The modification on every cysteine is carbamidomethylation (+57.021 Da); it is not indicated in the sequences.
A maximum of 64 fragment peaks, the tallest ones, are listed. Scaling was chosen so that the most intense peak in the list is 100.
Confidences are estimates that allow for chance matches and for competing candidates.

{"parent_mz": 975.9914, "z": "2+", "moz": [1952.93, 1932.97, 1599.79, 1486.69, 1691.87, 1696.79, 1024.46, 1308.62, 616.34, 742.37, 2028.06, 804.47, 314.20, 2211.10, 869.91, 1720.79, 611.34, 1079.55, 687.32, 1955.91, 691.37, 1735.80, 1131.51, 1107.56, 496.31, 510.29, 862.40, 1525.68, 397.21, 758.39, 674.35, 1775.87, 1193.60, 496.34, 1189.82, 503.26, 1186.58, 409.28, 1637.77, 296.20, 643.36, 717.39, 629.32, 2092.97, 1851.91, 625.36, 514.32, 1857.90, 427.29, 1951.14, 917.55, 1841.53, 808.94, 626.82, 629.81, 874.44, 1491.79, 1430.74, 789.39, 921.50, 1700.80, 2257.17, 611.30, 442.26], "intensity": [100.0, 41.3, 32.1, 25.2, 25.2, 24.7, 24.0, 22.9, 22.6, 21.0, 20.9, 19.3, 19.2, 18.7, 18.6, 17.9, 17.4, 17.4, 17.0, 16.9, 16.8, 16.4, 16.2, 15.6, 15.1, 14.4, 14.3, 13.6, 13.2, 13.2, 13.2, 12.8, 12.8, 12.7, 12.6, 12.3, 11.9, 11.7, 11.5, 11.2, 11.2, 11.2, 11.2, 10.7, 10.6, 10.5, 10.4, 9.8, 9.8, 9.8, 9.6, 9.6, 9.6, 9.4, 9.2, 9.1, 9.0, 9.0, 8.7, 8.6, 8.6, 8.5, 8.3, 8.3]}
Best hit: VLTLSEDSPYETLHSFI
Probability correct: 0.99
Competing matches: none
Modified residues: none | Molecular formula: C89H135N19O30 | Calculated mass: 1949.9622 Da | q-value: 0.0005 | Protein: Cytoplasmic dynein 1 heavy chain 1 (Dync1h1, Q9JHU4) | Protein positions: 135-151 | Specificity: one end was not made by the enzyme
Peak labels: 296.20 = b3-H2O; 314.20 = b3; 409.28 = b4-H2O; 427.29 = b4; 496.31 = b5-H2O; 503.26 = y4; 514.32 = b5; 616.34 = y5; 625.36 = b6-H2O; 643.36 = b6; 717.39 = y6; 758.39 = b7; 869.91 = y15++; 1193.60 = y10; 1308.62 = y11; 1637.77 = y14; 1720.79 = y15-H2O; 1851.91 = y16

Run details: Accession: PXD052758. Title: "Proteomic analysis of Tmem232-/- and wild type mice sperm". Taxon: Mus musculus. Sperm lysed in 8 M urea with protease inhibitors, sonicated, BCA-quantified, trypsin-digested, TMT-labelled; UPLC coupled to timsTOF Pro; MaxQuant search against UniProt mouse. Sample details: material: sperm from caudal epididymis; time: 8 weeks old; multiplexed genotypes: Tmem232 knockout and wild type. Enzyme: trypsin. Note that the instrument was timsTOF Pro. The peak lists were processed by MaxQuant, which moves fragments of known charge to their 1+ m/z.